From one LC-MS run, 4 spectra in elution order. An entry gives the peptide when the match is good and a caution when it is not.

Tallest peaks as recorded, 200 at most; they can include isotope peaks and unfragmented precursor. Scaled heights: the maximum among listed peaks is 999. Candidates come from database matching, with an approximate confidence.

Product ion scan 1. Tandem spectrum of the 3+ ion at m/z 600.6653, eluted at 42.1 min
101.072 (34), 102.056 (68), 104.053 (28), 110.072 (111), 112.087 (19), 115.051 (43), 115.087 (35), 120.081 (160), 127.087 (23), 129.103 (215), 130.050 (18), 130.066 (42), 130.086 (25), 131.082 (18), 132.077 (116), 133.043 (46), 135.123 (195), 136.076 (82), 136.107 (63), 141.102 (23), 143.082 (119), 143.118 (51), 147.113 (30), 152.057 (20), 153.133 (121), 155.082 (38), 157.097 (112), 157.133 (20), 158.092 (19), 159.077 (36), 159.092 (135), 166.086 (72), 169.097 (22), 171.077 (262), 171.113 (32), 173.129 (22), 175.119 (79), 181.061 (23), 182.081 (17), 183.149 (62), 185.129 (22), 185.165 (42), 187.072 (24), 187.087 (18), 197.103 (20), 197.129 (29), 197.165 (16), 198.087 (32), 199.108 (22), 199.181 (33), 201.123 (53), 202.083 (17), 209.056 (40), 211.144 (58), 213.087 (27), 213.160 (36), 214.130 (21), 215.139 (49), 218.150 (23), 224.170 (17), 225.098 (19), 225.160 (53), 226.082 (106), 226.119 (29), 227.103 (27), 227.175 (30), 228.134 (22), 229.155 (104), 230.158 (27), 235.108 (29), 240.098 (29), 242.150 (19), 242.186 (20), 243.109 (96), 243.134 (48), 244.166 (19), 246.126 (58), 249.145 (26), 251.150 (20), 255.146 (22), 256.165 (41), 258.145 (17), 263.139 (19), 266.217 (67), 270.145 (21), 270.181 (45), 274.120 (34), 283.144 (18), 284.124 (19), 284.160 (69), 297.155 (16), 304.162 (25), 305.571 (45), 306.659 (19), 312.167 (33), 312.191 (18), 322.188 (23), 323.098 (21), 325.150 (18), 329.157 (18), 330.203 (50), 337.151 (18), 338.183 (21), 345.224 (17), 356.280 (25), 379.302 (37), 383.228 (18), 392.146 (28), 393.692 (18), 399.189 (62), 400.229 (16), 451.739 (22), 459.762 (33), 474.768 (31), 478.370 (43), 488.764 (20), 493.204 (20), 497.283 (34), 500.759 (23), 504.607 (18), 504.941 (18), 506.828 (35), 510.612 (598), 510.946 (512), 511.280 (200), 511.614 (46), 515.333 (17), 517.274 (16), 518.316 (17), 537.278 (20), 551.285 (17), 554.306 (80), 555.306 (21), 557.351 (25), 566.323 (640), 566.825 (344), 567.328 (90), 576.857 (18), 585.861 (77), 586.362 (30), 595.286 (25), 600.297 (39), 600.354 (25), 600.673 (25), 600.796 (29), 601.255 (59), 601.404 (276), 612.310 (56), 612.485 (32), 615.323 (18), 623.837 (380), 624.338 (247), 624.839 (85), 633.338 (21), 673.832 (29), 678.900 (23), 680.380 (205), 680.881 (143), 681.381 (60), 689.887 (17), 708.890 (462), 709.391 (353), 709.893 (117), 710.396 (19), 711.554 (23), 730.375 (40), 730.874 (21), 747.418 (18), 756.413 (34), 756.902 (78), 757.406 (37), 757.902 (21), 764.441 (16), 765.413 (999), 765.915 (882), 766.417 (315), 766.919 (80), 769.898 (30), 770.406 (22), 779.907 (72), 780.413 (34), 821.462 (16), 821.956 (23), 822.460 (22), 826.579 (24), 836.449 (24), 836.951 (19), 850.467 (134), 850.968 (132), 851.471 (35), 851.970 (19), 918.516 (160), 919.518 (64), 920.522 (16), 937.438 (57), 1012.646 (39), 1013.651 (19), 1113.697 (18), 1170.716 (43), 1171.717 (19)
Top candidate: NQNSWGTGEDVK(+6.02)VILK(+6.02)
Chance of being right: 90%
Competing matches: -
Chemical formula: C66[13C]12H126N22O26; Calculated monoisotopic mass: 1798.9616 Da; Protein match: Lamin-B1 (Lmnb1, P14733); Location: 518-533; Neutral mass: 1798.974 Da; Order taken from the database: N1-Q2, N3-S4, G8-E9
Annotation: y1 at 153.13, y2 at 266.22, y3 at 379.30, y4 at 478.37, y5 at 612.49, y6 at 711.55, y6++ at 356.28, y7 at 826.58, y9 at 1012.65, y9++ at 506.83, y10 at 1113.70, y10++ at 557.35, y11 at 1170.72, y11++ at 585.86, y12++ at 678.90, b2 at 243.11, y1-H2O at 135.12, y1-NH3 at 136.11, y11-H2O++ at 576.86, b2-H2O at 225.10, b2-NH3 at 226.08, a3 at 329.16, imm Q at 101.07, imm E at 102.06, imm W at 159.09, y11++ isotope at 586.36, y9 isotope at 1013.65, y11 isotope at 1171.72

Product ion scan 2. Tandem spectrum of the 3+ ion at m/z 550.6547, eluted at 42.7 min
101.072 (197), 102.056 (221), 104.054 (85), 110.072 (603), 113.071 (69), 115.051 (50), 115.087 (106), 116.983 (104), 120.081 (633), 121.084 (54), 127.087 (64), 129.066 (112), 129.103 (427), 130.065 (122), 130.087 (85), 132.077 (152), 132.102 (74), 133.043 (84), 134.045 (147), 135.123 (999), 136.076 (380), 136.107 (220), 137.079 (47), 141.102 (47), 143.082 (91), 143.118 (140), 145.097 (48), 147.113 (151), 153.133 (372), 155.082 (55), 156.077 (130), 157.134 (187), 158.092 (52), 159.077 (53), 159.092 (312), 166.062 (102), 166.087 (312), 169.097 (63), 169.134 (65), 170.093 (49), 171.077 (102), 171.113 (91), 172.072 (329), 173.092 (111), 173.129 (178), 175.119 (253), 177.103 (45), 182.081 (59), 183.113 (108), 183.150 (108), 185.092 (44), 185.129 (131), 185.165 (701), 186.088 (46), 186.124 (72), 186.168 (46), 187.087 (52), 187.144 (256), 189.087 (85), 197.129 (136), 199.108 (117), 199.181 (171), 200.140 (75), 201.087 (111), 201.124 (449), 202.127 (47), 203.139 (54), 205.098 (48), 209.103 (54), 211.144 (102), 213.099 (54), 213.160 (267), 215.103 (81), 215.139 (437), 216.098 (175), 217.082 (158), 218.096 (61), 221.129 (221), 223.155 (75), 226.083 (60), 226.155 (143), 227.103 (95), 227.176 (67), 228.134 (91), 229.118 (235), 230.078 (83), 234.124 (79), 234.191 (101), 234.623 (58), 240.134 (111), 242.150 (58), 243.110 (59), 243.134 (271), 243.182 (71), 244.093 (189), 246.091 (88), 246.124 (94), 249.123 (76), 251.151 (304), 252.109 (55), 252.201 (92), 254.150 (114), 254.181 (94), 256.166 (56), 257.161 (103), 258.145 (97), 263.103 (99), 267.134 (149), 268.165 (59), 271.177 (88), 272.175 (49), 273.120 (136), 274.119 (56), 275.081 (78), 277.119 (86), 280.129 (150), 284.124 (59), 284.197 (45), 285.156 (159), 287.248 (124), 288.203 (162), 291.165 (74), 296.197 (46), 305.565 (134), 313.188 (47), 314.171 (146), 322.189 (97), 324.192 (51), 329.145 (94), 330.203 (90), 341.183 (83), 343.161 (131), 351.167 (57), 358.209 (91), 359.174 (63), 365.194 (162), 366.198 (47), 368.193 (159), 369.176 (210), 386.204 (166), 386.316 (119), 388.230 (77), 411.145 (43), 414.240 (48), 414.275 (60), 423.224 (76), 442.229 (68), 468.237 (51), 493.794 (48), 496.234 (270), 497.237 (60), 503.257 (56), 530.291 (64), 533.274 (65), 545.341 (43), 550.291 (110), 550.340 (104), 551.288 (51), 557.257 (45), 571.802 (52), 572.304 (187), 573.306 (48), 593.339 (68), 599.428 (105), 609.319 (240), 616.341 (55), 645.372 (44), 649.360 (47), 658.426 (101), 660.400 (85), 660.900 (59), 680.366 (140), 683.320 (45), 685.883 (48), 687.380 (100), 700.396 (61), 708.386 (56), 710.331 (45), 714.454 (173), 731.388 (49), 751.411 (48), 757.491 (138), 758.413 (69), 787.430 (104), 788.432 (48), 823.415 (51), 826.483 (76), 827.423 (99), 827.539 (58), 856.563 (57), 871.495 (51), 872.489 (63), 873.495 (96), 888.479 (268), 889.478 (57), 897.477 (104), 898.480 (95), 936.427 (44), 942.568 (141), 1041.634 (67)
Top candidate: LHNMIVDLDNVVK(+6.02)K(+6.02)
Chance of being right: 99%
Competing matches: -
Chemical formula: C60[13C]12H124N20O21S; Calculated monoisotopic mass: 1648.9373 Da; Protein match: MICOS complex subunit Mic60 (Immt, Q8CAQ8); Location: 330-343; Neutral mass: 1648.942 Da; Order taken from the database: L1-H2, N10-V11
Annotation: y1 at 153.13, y2 at 287.25, y3 at 386.32, y5 at 599.43, y6 at 714.45, y7 at 827.54, y7++ at 414.28, y8 at 942.57, y9 at 1041.63, b2 at 251.15, b3 at 365.19, b4 at 496.23, b5 at 609.32, b6 at 708.39, b7 at 823.42, y1-H2O at 135.12, y1-NH3 at 136.11, a2 at 223.16, a4 at 468.24, imm M at 104.05, imm H at 110.07, b3 isotope at 366.20, b4 isotope at 497.24

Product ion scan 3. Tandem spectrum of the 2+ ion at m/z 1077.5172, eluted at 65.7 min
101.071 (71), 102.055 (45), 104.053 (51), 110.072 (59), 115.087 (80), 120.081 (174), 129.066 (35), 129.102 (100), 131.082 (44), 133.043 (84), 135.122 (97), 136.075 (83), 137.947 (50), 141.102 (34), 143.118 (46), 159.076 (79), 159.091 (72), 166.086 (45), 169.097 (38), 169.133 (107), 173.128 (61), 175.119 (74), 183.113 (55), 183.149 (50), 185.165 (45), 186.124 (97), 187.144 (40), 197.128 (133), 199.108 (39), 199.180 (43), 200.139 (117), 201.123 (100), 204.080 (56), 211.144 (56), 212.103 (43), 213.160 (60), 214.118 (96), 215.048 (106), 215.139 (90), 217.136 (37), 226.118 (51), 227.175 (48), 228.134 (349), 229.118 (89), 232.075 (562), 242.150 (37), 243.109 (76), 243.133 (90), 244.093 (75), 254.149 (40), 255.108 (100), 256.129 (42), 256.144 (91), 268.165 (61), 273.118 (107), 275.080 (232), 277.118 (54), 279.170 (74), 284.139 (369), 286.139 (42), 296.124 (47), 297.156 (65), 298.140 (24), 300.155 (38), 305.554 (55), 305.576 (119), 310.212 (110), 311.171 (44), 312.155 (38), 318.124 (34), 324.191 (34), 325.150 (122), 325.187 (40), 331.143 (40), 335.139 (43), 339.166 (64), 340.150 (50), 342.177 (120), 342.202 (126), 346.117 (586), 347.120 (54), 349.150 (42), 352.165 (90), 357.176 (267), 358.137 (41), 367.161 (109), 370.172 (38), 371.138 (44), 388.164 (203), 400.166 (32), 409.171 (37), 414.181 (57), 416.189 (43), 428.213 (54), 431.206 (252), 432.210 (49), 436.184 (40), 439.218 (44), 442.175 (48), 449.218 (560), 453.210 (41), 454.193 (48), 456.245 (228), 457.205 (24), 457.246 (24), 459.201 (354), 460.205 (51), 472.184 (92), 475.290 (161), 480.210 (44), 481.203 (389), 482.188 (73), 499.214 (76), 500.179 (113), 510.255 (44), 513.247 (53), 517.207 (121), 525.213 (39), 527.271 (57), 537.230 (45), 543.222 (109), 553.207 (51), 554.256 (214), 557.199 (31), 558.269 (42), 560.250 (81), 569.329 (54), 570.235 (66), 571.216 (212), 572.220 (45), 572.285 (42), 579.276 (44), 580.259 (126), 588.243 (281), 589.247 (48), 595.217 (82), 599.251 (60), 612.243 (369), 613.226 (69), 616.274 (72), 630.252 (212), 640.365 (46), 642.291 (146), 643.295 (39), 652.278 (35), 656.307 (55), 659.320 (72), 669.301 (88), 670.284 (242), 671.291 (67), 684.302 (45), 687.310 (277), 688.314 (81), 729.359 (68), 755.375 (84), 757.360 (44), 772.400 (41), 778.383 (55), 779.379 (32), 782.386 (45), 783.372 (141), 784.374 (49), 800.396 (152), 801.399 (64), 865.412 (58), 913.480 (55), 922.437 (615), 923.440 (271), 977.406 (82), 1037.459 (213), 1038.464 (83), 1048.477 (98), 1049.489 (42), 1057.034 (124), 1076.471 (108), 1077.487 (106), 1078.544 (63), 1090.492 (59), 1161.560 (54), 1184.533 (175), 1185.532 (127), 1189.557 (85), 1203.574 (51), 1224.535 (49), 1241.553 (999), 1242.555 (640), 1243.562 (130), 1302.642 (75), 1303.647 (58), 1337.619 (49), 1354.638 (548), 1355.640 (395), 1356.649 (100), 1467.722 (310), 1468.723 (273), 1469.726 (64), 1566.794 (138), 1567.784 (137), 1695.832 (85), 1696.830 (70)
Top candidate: AC(+57.02)NLEVILGFDGSRDQNVF
Chance of being right: 99%
Competing matches: -
Chemical formula: C93H144N26O31S; Calculated monoisotopic mass: 2153.0212 Da; Protein match: Collagen alpha-3(VI) chain (Col6a3, E9PWQ3); Location: 1831-1849; Neutral mass: 2153.020 Da; Order taken from the database: A1-C2, R14-V18
Annotation: y1 at 166.09, y6 at 778.38, y7 at 865.41, y8 at 922.44, y9 at 1037.46, y10 at 1184.53, y11 at 1241.55, y12 at 1354.64, y13 at 1467.72, y14 at 1566.79, y15 at 1695.83, b2 at 232.08, b3 at 346.12, b4 at 459.20, b5 at 588.24, b6 at 687.31, b7 at 800.40, b8 at 913.48, y11-NH3 at 1224.54, y12-NH3 at 1337.62, b4-NH3 at 442.18, b5-H2O at 570.24, b5-NH3 at 571.22, b6-H2O at 669.30, b6-NH3 at 670.28, b7-H2O at 782.39, b7-NH3 at 783.37, a2 at 204.08, a3 at 318.12, a4 at 431.21, a5 at 560.25, a6 at 659.32, a7 at 772.40, int(LEV-H2O) at 324.19, int(NLE-H2O) at 339.17, int(QNV) at 342.18, int(LEV) at 342.20, int(NLE) at 357.18, int(DQN) at 358.14, int(C(+57.02)NL) at 388.16, int(DGSR) at 416.19, int(NLEV) at 456.25, int(DQNV) at 457.21, int(C(+57.02)NLE) at 517.21, imm Q at 101.07, imm E at 102.06, imm F at 120.08, imm C(cam) at 133.04, b3 isotope at 347.12, a4 isotope at 432.21, int(NLEV) isotope at 457.25, b4 isotope at 460.21, b5-NH3 isotope at 572.22, b5 isotope at 589.25, b6-NH3 isotope at 671.29, b6 isotope at 688.31, y6 isotope at 779.38, b7-NH3 isotope at 784.37, b7 isotope at 801.40, y8 isotope at 923.44, y9 isotope at 1038.46, y10 isotope at 1185.53, y11 isotope at 1242.56, y11 2nd isotope at 1243.56, y12 isotope at 1355.64, y12 2nd isotope at 1356.65, y13 isotope at 1468.72, y13 2nd isotope at 1469.73, y14 isotope at 1567.78, y15 isotope at 1696.83

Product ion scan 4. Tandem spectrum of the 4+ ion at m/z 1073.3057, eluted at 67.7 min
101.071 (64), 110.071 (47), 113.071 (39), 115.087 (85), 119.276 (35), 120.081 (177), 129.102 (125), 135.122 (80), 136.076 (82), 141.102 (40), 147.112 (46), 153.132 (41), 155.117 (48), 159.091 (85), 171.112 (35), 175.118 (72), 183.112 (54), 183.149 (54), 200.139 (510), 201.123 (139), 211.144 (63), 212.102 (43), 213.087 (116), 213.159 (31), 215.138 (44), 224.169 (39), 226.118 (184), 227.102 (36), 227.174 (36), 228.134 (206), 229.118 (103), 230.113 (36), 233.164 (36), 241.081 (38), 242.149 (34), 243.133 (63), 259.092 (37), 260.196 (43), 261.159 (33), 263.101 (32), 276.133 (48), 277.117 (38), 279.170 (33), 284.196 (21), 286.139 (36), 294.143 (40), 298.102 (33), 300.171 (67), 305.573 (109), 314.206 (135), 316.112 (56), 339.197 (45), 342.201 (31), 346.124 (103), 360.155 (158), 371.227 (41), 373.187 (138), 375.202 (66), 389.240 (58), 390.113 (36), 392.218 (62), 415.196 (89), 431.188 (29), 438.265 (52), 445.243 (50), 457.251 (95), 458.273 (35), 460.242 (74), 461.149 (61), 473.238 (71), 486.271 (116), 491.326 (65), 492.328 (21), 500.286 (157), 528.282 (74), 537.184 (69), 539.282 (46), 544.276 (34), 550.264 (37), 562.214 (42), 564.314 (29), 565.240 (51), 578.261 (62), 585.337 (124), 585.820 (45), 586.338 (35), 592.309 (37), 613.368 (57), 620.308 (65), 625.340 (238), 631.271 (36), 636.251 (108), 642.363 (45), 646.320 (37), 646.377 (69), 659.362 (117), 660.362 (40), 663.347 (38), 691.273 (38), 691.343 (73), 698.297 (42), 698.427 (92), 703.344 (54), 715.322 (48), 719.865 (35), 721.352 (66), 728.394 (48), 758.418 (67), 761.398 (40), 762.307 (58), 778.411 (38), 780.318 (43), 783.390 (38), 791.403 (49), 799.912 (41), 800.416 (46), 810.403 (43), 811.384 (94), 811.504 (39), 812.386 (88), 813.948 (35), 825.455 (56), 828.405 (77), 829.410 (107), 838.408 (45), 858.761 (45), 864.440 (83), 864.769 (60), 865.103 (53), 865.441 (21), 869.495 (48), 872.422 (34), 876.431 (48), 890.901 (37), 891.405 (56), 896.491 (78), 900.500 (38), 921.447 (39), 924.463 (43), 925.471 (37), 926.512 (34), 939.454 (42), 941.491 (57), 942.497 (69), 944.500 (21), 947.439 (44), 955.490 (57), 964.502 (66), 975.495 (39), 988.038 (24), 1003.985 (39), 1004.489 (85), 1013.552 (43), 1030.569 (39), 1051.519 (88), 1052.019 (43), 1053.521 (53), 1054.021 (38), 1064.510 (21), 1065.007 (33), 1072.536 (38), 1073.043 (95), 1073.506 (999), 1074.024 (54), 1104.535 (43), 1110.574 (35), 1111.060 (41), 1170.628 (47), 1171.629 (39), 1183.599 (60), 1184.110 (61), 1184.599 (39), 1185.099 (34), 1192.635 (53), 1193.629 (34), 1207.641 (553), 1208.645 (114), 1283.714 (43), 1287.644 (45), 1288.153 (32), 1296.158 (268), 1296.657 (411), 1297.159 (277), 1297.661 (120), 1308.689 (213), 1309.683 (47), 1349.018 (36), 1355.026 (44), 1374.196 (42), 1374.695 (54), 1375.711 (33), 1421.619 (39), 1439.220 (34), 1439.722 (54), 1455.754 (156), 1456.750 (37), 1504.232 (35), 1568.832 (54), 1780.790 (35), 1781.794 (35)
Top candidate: NIFQRPLGSRIEEGVPQFLVLISSGKSDDEVDDSAVELK isolated at M+3
Chance of being right: 80%
Competing matches: -
Neutral mass: 4289.194 Da (M+3 peak)
Annotation: y1 at 147.11, y2 at 260.20, y3 at 389.24, y6 at 646.38, y7 at 761.40, y8 at 876.43, y9 at 975.50, y10 at 1104.54, y13 at 1421.62, y17 at 1780.79, y17++ at 890.90, y18++ at 947.44, y19++ at 1003.99, y20++ at 1053.52, y22++ at 1183.60, y24++ at 1296.16, y24+++ at 864.44, y26++ at 1374.20, b2 at 228.13, b3 at 375.20, b5 at 659.36, b7 at 869.50, b8 at 926.51, b9 at 1013.55, b10++ at 585.34, y1-H2O at 129.10, y3-H2O at 371.23, y24-NH3++ at 1287.64, a2 at 200.14, int(EGV) at 286.14, int(EEG-H2O) at 298.10, int(LIS) at 314.21, int(EEG) at 316.11, int(VEL) at 342.20, int(PQF) at 373.19, int(PQFL) at 486.27, int(PQFLVL) at 698.43, imm Q at 101.07, imm F at 120.08, b5 isotope at 660.36, y24+++ isotope at 864.77, y24+++ 2nd isotope at 865.10, y24+++ 3rd isotope at 865.44, y17++ isotope at 891.41, y19++ isotope at 1004.49, y20++ isotope at 1054.02, y22++ isotope at 1184.11, y24-NH3++ isotope at 1288.15, y24++ isotope at 1296.66, y24++ 2nd isotope at 1297.16, y24++ 3rd isotope at 1297.66, y26++ isotope at 1374.70, y17 isotope at 1781.79

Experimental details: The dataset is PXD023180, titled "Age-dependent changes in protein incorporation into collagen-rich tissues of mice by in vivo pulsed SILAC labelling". Species: Mus musculus. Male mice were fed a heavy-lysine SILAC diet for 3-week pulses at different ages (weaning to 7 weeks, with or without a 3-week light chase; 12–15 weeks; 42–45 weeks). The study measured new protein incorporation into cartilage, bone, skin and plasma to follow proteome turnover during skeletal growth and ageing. The protease here was trypsin. The fragments were produced by HCD.